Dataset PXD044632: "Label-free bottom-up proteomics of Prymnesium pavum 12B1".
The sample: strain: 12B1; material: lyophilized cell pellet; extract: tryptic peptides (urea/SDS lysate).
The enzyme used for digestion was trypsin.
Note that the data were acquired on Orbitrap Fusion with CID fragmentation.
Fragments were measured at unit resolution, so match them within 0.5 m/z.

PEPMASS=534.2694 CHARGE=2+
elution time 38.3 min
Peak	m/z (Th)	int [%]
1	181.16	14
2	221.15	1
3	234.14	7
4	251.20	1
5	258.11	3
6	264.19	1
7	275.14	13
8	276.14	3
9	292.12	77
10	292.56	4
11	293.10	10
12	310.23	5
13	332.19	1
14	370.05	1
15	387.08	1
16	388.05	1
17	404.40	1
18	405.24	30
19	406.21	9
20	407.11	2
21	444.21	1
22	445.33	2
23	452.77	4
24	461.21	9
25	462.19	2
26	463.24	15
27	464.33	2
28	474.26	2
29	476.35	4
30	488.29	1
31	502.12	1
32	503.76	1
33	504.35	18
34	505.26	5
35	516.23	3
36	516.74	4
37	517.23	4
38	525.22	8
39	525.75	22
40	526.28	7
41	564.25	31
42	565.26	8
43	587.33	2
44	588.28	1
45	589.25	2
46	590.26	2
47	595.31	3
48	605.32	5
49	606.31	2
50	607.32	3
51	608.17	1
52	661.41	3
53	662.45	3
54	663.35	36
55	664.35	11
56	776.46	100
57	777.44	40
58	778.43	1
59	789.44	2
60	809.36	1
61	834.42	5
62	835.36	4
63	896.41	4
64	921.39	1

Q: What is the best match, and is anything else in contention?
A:
1. YQLVTGGDSK, near certain

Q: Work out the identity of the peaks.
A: 776.46 y_8, 292.12 b_2, 777.44 y_8 iso1, 663.35 y_7, 564.25 y_6, 405.24 b_3, 504.35 b_4, 463.24 y_5, 275.14 b_2-NH3, 664.35 y_7 iso1, 406.21 y_4, 525.22 precursor-H2O++, 565.26 y_6 iso1, 234.14 y_2, 505.26 b_4 iso1, 834.42 b_8, 605.32 b_5, 476.35 a_4, 452.77 y_9++, 662.45 b_6, 587.33 b_5-H2O, 464.33 y_5 iso1, 407.11 y_4 iso1, 606.31 b_5 iso1

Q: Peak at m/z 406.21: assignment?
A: m/z 406.21 is identified as y_4, representing the last 4 residues (GDSK), charge 1+.